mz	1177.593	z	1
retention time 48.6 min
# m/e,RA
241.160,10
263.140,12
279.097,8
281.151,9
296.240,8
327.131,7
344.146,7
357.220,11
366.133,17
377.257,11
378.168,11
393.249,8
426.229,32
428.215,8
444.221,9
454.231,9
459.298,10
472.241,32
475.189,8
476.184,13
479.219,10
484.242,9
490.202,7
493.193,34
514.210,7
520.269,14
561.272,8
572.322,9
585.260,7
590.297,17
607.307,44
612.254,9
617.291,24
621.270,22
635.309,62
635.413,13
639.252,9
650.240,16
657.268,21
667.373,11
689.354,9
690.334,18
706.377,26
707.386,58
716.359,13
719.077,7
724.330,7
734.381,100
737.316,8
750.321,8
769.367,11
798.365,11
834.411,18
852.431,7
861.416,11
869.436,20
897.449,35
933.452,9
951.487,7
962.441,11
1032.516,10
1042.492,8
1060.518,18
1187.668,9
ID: KLDDYVYYV
Confidence: high
Runners-up: none
PTMs: none | Calculated monoisotopic mass: 1176.5703 Da | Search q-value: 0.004 | Taxon: Homo sapiens | Precursor neutral mass: 1176.586 Da
Ions assigned: 281.151 = y(2); 444.221 = y(3); 357.220 = b(3); 472.241 = b(4); 635.309 = b(5); 734.381 = b(6); 897.449 = b(7); 1060.518 = b(8); 263.140 = y(2)-H2O; 454.231 = b(4)-H2O; 617.291 = b(5)-H2O; 716.359 = b(6)-H2O; 1042.492 = b(8)-H2O; 706.377 = a(6); 1032.516 = a(8); 344.146 = int LDD; 378.168 = int DYV; 493.193 = int DDYV

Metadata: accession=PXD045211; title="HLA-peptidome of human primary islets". Sample: Homo sapiens. Experimental condition: material: pancreatic islets; clinical group: non-diabetic donor; treatment: none (untreated); extract: HLA class I-bound peptides (W6/32 immunoprecipitation). No protease step here; the peptides were measured undigested. The experiment used timsTOF SCP as its mass spectrometer.